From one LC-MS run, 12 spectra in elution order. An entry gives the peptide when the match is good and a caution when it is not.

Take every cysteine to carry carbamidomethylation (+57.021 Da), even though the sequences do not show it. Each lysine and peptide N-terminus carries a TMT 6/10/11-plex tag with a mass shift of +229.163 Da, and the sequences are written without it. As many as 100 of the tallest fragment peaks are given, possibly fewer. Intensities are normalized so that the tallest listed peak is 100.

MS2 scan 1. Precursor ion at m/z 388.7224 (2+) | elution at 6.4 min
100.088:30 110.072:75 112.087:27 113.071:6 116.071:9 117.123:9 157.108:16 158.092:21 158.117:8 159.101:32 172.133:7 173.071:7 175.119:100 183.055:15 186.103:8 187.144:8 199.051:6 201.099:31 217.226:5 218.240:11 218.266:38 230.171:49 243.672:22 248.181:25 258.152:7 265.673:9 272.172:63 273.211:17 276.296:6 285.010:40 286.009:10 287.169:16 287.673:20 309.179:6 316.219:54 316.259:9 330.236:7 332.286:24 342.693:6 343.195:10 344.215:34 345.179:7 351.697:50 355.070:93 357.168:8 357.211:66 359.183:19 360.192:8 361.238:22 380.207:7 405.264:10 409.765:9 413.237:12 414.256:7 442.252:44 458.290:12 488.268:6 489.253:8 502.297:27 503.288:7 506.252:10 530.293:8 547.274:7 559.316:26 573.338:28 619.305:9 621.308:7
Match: no confident match

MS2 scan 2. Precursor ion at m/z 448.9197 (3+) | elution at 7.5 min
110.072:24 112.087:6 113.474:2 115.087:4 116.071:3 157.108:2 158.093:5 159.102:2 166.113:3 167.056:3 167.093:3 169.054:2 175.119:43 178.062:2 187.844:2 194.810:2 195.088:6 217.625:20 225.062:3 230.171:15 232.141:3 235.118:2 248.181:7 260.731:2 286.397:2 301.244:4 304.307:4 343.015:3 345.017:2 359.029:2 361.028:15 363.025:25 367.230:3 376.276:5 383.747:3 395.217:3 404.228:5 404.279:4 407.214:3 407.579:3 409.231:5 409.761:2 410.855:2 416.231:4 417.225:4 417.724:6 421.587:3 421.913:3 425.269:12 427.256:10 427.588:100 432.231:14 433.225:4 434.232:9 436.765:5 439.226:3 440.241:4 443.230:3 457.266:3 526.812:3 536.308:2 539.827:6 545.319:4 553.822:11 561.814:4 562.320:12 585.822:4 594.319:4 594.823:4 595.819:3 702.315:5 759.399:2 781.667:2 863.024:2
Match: SDM[Oxidation]KPHR
Confidence: very low, 35%
Fragment matches:
110.072,Imm-H
112.087,Imm-R-NH3
157.108,y1-H2O
158.093,y1-NH3
175.119,y1
230.171,whole tag
383.747,y4^2
409.231,y3
425.269,y5-CH4SO^2
427.588,parent-CH4SO^3
432.231,b2
457.266,y5^2
585.822,b6^2

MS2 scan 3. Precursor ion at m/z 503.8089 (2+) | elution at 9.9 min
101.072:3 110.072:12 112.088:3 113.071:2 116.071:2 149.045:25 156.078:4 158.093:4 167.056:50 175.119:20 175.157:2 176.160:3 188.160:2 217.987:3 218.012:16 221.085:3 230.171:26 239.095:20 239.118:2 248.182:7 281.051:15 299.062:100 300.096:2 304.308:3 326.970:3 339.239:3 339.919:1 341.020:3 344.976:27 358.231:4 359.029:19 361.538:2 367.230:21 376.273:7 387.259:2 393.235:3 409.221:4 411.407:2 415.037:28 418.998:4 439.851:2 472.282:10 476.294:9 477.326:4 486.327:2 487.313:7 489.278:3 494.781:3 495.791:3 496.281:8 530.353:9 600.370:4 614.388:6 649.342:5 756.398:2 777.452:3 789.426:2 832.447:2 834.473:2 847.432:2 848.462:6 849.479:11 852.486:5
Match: not identified

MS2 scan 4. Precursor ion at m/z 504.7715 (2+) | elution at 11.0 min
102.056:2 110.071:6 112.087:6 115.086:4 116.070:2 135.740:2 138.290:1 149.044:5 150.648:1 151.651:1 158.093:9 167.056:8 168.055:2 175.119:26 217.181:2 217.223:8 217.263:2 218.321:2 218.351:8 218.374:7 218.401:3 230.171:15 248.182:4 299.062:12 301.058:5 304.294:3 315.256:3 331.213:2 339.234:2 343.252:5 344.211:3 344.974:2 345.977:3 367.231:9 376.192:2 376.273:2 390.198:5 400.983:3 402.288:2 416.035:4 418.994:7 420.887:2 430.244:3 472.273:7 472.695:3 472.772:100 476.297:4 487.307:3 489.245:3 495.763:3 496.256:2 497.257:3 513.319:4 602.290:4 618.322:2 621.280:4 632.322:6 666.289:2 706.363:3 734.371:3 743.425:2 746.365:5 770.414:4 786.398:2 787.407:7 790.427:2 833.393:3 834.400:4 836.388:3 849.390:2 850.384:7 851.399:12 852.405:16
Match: not identified

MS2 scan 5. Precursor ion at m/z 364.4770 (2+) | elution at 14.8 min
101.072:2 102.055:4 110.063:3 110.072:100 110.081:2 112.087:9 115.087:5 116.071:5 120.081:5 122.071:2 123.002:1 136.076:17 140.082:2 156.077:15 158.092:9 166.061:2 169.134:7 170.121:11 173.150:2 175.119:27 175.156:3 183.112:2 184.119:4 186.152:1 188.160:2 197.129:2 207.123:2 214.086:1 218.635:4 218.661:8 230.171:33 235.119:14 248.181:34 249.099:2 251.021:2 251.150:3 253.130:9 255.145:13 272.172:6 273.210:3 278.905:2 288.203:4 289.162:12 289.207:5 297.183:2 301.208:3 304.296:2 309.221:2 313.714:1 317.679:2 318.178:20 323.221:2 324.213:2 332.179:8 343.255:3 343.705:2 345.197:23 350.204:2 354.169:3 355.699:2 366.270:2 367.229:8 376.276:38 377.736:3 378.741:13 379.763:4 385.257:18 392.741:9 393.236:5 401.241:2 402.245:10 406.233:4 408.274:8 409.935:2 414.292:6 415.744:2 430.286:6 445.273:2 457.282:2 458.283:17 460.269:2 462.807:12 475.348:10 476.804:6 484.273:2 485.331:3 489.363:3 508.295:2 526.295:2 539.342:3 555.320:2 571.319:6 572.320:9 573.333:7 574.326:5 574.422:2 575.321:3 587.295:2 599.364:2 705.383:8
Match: no reliable match

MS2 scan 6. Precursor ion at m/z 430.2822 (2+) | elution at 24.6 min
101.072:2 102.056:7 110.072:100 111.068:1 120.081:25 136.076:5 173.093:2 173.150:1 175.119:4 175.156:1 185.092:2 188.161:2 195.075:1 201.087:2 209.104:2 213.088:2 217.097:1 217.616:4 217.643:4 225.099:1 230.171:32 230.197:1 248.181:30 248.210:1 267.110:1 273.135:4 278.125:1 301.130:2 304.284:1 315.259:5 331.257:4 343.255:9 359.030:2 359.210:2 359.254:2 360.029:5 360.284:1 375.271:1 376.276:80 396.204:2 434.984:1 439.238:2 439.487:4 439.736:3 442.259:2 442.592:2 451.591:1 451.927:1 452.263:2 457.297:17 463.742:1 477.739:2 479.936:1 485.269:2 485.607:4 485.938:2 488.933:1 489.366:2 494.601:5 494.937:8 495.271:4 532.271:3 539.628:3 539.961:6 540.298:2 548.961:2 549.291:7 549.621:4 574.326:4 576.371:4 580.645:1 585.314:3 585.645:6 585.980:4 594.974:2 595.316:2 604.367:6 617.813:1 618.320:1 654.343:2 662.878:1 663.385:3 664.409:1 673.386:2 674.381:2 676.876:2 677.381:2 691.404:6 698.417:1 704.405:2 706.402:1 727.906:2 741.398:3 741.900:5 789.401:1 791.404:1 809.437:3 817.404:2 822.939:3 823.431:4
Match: none found

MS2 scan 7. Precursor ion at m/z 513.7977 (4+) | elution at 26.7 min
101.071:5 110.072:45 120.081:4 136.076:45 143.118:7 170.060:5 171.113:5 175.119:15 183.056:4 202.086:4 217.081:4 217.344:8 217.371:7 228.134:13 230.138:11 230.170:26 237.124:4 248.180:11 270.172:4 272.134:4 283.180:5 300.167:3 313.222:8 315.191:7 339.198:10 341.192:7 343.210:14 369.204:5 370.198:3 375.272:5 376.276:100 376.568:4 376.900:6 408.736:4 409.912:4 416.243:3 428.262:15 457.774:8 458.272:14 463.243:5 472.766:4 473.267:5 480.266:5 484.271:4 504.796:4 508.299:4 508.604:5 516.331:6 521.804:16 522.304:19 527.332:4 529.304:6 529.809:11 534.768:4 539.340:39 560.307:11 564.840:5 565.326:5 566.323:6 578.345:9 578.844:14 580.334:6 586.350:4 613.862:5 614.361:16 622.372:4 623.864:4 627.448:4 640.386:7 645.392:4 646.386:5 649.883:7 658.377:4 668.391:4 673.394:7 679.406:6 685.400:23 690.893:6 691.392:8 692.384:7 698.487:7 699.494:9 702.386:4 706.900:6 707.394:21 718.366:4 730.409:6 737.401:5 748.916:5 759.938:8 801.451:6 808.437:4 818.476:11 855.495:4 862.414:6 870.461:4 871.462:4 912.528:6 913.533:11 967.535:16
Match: no confident match

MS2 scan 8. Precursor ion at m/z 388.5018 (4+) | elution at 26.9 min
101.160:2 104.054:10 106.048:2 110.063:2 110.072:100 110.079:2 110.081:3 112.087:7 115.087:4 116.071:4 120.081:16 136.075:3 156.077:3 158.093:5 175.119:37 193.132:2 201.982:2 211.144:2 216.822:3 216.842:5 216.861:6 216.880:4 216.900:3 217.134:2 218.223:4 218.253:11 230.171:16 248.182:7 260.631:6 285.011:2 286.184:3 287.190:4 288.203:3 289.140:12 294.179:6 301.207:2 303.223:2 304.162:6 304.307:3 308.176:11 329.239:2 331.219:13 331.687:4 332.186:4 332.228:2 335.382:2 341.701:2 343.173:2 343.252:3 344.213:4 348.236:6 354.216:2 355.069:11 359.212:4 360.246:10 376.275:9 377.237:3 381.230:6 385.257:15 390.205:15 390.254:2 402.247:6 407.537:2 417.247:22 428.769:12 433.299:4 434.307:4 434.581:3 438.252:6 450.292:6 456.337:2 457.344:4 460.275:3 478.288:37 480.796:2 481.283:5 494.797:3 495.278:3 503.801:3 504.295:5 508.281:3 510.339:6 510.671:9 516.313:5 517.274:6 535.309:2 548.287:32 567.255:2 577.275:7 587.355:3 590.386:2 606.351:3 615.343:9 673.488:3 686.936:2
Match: unassigned

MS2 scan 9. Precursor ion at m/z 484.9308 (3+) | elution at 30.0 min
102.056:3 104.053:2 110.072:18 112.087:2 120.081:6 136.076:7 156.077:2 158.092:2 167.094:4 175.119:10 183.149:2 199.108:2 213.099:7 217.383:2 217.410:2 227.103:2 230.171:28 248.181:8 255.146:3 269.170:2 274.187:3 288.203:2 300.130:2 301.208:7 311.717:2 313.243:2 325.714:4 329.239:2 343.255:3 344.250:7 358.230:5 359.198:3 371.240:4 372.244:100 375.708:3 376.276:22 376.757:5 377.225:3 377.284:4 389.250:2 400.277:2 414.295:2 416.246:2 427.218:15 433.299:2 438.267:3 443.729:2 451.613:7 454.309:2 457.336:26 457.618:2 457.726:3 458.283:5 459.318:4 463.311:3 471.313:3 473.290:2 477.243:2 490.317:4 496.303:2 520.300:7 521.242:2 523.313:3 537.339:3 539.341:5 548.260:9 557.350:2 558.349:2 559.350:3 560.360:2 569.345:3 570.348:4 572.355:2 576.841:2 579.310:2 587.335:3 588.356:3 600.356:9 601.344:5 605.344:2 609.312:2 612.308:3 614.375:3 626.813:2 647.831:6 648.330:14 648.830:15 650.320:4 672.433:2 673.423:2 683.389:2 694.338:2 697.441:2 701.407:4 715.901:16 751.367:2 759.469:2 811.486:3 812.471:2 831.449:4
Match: unknown

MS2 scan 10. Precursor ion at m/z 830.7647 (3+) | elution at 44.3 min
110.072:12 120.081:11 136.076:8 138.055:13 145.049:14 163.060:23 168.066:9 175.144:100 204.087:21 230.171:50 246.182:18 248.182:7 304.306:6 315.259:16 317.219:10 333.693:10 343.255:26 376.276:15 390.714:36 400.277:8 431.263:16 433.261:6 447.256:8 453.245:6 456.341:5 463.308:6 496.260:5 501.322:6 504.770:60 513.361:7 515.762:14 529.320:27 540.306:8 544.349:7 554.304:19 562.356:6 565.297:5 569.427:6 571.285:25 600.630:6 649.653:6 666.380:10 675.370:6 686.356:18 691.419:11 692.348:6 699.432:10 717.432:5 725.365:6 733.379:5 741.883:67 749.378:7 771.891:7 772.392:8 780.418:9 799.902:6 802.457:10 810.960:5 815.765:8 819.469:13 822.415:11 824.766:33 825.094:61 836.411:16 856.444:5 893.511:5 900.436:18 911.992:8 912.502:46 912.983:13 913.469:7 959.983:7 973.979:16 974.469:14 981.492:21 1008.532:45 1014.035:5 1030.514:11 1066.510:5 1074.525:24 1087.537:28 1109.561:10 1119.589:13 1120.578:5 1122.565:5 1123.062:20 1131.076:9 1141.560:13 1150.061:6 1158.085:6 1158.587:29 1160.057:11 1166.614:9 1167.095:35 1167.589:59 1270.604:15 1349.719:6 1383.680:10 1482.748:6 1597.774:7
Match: none found

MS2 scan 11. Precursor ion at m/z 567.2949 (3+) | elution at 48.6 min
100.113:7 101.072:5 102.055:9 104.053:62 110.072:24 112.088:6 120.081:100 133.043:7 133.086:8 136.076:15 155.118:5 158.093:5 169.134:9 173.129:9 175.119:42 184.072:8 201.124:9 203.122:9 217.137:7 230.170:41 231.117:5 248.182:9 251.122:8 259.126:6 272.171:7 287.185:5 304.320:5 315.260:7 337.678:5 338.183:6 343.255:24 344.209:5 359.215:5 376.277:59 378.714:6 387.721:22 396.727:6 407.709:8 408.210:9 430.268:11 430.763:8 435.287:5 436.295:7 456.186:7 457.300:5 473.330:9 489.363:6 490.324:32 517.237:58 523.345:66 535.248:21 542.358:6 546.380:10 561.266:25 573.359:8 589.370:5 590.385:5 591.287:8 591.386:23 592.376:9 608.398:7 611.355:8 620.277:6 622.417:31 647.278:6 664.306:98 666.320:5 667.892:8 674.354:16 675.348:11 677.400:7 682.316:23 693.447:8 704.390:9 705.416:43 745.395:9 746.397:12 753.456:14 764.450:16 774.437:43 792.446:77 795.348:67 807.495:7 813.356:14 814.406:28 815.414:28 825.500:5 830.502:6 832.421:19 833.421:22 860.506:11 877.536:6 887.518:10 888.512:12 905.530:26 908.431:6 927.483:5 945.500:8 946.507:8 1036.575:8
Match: not identified

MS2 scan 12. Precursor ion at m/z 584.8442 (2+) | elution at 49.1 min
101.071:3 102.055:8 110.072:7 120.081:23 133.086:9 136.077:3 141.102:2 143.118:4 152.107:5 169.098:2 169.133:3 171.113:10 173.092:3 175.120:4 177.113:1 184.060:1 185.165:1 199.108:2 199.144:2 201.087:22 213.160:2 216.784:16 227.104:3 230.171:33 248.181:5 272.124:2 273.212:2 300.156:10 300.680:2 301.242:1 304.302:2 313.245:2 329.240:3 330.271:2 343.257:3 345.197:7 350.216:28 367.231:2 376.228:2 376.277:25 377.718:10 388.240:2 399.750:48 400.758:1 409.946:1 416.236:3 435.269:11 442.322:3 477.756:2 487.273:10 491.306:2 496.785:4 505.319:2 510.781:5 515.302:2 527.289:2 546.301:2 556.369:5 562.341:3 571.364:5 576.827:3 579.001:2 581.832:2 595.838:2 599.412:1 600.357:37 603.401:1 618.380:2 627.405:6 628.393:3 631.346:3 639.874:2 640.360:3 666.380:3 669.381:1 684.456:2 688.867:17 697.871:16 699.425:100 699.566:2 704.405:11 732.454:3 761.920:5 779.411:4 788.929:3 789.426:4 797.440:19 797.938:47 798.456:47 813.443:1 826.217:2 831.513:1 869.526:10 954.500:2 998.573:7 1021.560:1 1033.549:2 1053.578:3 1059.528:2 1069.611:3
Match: unassigned

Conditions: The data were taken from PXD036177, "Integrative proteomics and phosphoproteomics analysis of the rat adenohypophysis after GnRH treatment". The sample originates from Rattus norvegicus. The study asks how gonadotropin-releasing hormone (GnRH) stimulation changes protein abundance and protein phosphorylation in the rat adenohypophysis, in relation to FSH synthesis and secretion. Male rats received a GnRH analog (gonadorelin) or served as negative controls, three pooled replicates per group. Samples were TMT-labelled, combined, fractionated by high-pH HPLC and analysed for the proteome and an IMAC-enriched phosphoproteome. Enzymatic digestion was performed using trypsin. Fragmentation: HCD; instrument: Q Exactive HF.